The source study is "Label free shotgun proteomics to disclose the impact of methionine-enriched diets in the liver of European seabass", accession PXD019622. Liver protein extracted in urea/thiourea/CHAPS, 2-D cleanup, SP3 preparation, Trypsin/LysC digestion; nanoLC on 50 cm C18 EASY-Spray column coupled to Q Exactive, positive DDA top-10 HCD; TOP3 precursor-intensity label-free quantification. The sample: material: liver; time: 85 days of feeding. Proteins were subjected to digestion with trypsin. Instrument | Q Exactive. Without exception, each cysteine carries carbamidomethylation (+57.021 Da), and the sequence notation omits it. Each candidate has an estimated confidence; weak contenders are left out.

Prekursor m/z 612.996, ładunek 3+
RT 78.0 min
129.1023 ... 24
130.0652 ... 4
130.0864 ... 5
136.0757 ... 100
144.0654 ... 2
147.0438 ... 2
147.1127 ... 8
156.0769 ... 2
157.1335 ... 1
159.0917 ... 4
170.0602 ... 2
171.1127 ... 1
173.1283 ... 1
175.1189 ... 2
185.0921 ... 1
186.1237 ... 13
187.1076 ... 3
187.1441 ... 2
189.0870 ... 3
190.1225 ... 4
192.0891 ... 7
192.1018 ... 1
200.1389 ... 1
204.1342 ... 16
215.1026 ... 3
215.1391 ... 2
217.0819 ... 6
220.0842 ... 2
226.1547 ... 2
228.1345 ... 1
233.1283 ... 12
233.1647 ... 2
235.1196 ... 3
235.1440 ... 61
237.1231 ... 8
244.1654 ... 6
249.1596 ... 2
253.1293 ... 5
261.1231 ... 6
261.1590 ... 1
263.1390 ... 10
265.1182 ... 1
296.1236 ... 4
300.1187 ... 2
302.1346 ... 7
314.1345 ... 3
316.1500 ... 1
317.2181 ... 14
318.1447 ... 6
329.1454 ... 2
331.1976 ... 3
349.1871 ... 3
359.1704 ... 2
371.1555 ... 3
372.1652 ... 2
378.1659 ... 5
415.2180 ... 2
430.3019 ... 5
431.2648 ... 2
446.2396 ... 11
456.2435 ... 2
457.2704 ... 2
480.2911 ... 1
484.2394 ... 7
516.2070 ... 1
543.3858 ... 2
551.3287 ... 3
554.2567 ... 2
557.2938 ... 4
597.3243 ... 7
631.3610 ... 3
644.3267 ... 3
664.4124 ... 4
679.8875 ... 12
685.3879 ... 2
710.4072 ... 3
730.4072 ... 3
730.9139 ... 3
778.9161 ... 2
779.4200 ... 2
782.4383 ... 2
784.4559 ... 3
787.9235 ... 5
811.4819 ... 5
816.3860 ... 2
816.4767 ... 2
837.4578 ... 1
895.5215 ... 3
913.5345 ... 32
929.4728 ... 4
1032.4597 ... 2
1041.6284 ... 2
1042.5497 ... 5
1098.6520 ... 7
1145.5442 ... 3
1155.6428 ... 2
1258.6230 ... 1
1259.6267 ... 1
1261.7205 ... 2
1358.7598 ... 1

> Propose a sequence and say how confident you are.
1) YVDTPYGKPSDALILGK	near certain

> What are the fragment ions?
* 136.0757 = Imm-Y
* 235.1440 = a_2
* 913.5345 = y_9
* 129.1023 = y_1-18
* 204.1342 = y_2
* 317.2181 = y_3
* 186.1237 = y_2-18
* 233.1283 = internal-PY-28
* 679.8875 = y_13^2+
* 446.2396 = internal-PYGK
* 263.1390 = b_2
* 147.1127 = y_1
* 484.2394 = internal-PSDAL
* 597.3243 = internal-PSDALI
* 1098.6520 = y_11
* 261.1231 = internal-PY
* 318.1447 = internal-PYG
* 217.0819 = internal-DT
* 378.1659 = b_3
* 787.9235 = y_15^2+
* 130.0864 = y_1-17
* 430.3019 = y_4
* 296.1236 = internal-DTP-18
* 631.3610 = y_12^2+
* 371.1555 = internal-PSDA
* 730.9139 = y_14^2+ M+1
* 730.4072 = y_14^2+
* 189.0870 = internal-DT-28
* 187.1076 = y_2-17
* 314.1345 = internal-DTP
* 349.1871 = internal-YGK
* 895.5215 = y_9-18
* 215.1026 = internal-VD
* 779.4200 = y_15-18^2+ M+1
* 1261.7205 = y_12
* 1041.6284 = y_10
* 226.1547 = internal-KP
* 300.1187 = internal-PSD
* 457.2704 = y_9^2+
* 778.9161 = y_15-18^2+
* 543.3858 = y_5
* 816.4767 = y_8
* 837.4578 = y_16^2+
* 171.1127 = internal-LG
* 1358.7598 = y_13
* 316.1500 = internal-VDT
* 185.0921 = internal-PS

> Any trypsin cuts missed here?
No site was missed.

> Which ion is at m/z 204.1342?
m/z 204.1342 represents y_2, namely the last 2 residues (GK), charge 1+.